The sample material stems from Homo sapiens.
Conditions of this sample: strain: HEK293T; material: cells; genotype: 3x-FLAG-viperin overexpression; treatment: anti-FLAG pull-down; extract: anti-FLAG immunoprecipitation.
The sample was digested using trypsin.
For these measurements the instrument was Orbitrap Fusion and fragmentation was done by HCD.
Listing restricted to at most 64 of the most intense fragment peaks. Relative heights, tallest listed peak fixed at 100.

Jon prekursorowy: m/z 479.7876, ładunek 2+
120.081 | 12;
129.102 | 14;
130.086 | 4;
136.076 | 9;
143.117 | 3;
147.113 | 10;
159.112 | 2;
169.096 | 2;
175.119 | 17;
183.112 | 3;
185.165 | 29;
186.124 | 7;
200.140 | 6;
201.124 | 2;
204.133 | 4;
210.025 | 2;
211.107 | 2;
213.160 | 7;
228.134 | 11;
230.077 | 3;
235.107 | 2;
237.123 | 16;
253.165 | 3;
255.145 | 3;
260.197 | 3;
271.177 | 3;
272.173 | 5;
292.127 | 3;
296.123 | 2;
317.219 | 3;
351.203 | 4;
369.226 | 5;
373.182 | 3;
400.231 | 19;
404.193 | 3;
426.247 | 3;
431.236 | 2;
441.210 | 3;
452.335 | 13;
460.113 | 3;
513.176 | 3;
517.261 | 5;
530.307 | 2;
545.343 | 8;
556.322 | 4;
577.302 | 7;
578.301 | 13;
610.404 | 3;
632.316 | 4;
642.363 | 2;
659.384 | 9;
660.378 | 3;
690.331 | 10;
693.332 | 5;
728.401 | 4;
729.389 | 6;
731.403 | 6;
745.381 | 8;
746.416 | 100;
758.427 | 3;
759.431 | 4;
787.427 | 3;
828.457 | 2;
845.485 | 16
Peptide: IVSNGSLIR - confident, 99%
Modified residues: none | Chemical formula: C41H75N13O13 | Monoisotopic mass: 957.5607 Da | Protein match: S-adenosylmethionine-dependent nucleotide dehydratase RSAD2 (RSAD2, Q8WXG1) | Species: Homo sapiens
Fragment matches:
y1: 175.119
y5: 545.343
y6: 659.384
y7: 746.416
y8: 845.485
b2: 213.160
y2-17: 271.177
y6-17: 642.363
y7-18: 728.401
y7-17: 729.389
y8-17: 828.457
a2: 185.165
internal SL-18: 183.112
internal SL: 201.124